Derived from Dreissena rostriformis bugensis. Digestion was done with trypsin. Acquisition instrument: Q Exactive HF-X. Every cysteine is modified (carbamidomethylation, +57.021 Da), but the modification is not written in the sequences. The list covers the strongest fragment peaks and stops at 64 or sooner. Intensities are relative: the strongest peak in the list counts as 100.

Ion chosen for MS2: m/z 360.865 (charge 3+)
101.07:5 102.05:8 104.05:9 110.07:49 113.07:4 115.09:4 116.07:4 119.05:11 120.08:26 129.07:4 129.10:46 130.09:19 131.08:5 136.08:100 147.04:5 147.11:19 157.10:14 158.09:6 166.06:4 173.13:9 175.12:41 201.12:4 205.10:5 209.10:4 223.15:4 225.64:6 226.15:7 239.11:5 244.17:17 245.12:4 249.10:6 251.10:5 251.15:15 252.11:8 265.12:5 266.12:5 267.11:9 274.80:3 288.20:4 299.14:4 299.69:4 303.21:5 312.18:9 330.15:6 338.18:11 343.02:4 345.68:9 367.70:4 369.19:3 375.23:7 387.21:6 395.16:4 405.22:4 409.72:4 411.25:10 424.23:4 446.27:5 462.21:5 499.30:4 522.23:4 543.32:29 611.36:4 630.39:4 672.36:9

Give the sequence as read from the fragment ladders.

Precursor at m/z 360.865 and 3+, hence neutral mass 1079.573 Da.

The y ions, taken from the C-terminus, build up from water plus a proton (19.018):
y1 175.12: +156.10 = R
y2 288.20: +113.08 = L/I
y3 375.23: +87.03 = S
y4 446.27: +71.04 = A
y5 543.32: +97.05 = P
y6 672.36: +129.04 = E
Last y -> MH+ (whole peptide): 408.22 = residues left unassigned

Combined: <408.22>EPASLR. These steps give only the mass of each gap. Each L may be isoleucine.

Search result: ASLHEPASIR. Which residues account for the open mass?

The gap of 408.22 is ASLH, calculated 408.212.
Peptide mass: 1079.572 Da (calculated).

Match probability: 98%
Explained peaks:
102.05,immonium E
110.07,immonium H
131.08,a2
158.09,y1-17
175.12,y1
244.17,a3
288.20,y2
338.18,int SLH
375.23,y3
405.22,y7^2
446.27,y4
543.32,y5
672.36,y6